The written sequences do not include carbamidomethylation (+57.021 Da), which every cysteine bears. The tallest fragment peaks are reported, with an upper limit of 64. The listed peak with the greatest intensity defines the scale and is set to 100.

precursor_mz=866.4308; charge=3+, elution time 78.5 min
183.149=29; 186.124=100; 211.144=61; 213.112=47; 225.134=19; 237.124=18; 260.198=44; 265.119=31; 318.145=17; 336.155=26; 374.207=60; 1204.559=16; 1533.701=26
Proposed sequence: GKTYAAPLYVEAEFMNHQTGEIK (prob. 60%)
Measured neutral mass: 2596.271 Da
Interpreted peaks:
186.124  b2
374.207  internal-PLY
260.198  y2
1533.701  y13
336.155  internal-TYA
318.145  internal-TYA-18
1204.559  y10

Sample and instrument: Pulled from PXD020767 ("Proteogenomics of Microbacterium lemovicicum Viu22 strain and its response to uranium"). The sample was prepared from Microbacterium sp. LEw-1055. Conditions of this sample: strain: Viu22. Protease: trypsin. Spectrometer: Q Exactive HF.